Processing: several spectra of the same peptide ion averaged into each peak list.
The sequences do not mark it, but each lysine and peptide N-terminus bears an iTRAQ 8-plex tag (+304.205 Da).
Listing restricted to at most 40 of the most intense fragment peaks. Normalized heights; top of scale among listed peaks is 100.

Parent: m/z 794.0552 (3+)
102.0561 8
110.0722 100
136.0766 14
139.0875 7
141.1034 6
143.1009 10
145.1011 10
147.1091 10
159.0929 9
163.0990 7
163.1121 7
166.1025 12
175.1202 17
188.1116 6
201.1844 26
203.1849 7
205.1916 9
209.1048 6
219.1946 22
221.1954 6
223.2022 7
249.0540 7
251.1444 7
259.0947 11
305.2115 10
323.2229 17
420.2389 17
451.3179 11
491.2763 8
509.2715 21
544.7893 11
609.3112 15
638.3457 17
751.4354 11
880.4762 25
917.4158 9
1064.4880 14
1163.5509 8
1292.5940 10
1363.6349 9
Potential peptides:
1. DAFLEHAEVFGNYYGTSR | almost certain
Elemental formula: C101[13C]7H154N27[15N]O33; Calculated mass: 2379.1438 Da; Stretches of unproven order: G11-S17
What each peak is: 175.1202 is y(1), 917.4158 is y(8), 1064.4880 is y(9), 1163.5509 is y(10), 1292.5940 is y(11), 1363.6349 is y(12), 420.2389 is b(1), 491.2763 is b(2), 638.3457 is b(3), 751.4354 is b(4), 880.4762 is b(5), 509.2715 is b(6)(2+), 544.7893 is b(7)(2+), 609.3112 is b(8)(2+), 209.1048 is internal HA, 102.0561 is imm E, 110.0722 is imm H, 136.0766 is imm Y, 305.2115 is cleaved tag

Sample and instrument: The sample comes from Escherichia coli. Tandem mass spectra were obtained by HCD.